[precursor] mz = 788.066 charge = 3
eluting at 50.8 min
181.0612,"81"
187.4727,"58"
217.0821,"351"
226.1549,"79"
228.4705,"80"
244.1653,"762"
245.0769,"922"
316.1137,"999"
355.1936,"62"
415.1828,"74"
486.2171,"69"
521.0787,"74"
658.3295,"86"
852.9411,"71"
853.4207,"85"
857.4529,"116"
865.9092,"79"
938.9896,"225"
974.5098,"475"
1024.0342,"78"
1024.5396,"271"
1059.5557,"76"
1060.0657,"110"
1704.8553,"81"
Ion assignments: 316.1137 is b3, 245.0769 is b2, 244.1653 is y2, 974.5098 is y16²⁺, 217.0821 is a2, 938.9896 is y15²⁺, 857.4529 is y14²⁺, 1060.0657 is y18²⁺+i, 226.1549 is y2-H2O, 1024.0342 is y17²⁺, 1059.5557 is y18²⁺, 415.1828 is b4, 486.2171 is b5, 355.1936 is y3-H2O
Proposed peptide: DEAVAYAQRHEIAFQLFEPK (confidence 90%)
Mods: none; Formula: C108H160N28O32; Calculated mass: 2361.1753 Da; Share of listed intensity explained: 82%; From protein: Electron transport complex I subunit, NADH-ubiquinone oxidoreductase (CCNA_01453, A0A0H3C847); Measured neutral mass: 2361.176 Da; Order not shown by the fragments: D1-E2, A7-E18, P19-K20

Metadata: Sample source (organism): Caulobacter vibrioides. Conditions of this sample: strain: NA1000 derivative; material: cells; extract: anti-FLAG co-immunoprecipitation after formaldehyde crosslinking. Protease used: trypsin. MS/MS on Q Exactive Plus, fragmentation by HCD.